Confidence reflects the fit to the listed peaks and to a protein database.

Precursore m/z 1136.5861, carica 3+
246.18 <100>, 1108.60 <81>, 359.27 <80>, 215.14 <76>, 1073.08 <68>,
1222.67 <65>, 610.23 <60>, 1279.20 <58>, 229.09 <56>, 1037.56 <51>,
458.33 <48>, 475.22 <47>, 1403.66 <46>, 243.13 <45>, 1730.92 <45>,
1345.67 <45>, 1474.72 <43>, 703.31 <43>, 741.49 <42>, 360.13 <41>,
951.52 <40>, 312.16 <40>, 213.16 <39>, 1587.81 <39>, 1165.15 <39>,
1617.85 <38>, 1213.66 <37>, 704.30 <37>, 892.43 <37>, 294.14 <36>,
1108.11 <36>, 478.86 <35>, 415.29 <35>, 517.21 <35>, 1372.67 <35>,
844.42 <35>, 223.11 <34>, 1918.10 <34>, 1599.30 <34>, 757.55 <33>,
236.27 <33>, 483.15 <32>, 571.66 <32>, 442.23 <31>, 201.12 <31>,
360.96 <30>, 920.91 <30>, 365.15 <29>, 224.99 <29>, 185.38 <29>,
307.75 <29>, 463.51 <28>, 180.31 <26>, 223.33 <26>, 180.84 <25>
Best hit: ELSYNNMLDIAAATGIIEEFRGEEPSVVIVK
Probability: 90%
Molecular formula: C151H243N37O50S
Species: Chlorobaculum tepidum
Observed mass: 3406.736 Da
Peak labels: 215.14 a2; 243.13 b2; 246.18 y2; 312.16 b3-H2O; 359.27 y3; 360.13 internal NNM; 365.15 internal SYN; 458.33 y4; 475.22 b4-H2O; 703.31 b6-H2O; 704.30 b6-NH3; 741.49 y7; 1108.11 y21^2+; 1213.66 y23-NH3^2+; 1617.85 y14; 1730.92 y15

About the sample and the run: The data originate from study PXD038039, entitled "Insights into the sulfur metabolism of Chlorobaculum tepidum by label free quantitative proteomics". The sample comes from Chlorobaculum tepidum TLS. Lysis in S-TRAP buffer, TCEP/IAA, S-TRAP digestion, C18 desalting; nanoLC (C18, 45 min gradient for globules, 180 min for cells) on Orbitrap Fusion Lumos, DDA, HCD. Experimental condition: material: whole cell lysate; time: 20 hours post incubation. The proteins were cleaved with trypsin. Precursors were fragmented using HCD.